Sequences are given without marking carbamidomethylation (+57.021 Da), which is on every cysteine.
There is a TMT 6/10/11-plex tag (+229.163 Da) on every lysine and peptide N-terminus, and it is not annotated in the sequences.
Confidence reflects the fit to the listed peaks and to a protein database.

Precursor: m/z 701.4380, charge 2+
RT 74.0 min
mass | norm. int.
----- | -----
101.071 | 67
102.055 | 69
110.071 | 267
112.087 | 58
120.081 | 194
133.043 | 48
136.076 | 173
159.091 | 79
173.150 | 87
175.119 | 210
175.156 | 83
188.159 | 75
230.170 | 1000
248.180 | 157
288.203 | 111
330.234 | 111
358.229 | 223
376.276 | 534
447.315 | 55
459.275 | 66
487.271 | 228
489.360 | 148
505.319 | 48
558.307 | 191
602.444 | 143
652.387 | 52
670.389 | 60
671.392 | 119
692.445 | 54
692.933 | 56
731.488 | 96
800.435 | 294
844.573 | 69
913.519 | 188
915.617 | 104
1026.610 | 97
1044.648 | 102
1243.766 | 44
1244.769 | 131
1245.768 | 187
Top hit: QEALELIK
Assignment confidence: 99%
Not ruled out: none
Chemical formula: C58[13C]8H114N12[15N]2O18
Monoisotopic mass: 1400.8645 Da
Precursor error: -2.1 ppm
Explained intensity: 64%
Cleavages seen: 7 of 7
Species: Canis lupus
Measured neutral mass: 1400.861 Da
Order not fixed by the main ion series: none
Fragment ions: Q immonium at 101.071; E immonium at 102.055; intact tag at 230.170; a1 at 330.234; b1 at 358.229; y1 at 376.276; a2 at 459.275; b2 at 487.271; y2 at 489.360; b3 at 558.307; y3 at 602.444; b4 at 671.392; precursor-NH3++ at 692.933; y4 at 731.488; b5 at 800.435; y5 at 844.573; b6 at 913.519; y6 at 915.617; b7 at 1026.610; y7 at 1044.648

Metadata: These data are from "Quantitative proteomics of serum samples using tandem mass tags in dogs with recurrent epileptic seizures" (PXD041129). Sampled organism(s): Canis lupus. Sample conditions: material: serum. The peptides come from proteins digested with trypsin. Spectra from Q Exactive.